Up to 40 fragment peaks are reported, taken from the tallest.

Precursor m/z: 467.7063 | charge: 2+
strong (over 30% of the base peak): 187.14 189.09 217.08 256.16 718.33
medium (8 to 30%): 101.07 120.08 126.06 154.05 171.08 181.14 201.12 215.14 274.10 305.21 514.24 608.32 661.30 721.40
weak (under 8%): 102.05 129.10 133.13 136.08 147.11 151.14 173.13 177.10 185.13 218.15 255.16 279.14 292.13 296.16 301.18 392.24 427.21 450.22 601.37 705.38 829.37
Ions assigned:
mz,ion
181.14,y1 +R(+6.02)
296.16,y2 +D
427.21,y3 +M
514.24,y4 +S
661.30,y5 +F
718.33,y6 +G
217.08,b2 +SE
274.10,b3 +G
279.14,y2-NH3
829.37,y7-H2O
189.09,a2
292.13,GFS internal
102.05,Imm-E
120.08,Imm-F
Suggested sequence: SEGFSMDR(+6.02) [firm, 99%]
Modified residues: a heavy SILAC label on R8
Error: +2.4 ppm
Bond coverage: 6 of 7
Organism: Homo sapiens
Precursor neutral mass: 933.398 Da

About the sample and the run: The sample derives from Homo sapiens. Experimental condition: strain: HAP1; material: cells; dose: 5 µM; time: 4 hours; extract: diGly (ubiquitin remnant) peptide enrichment. The protease here was trypsin. Which instrument and fragmentation? Q Exactive Plus and HCD.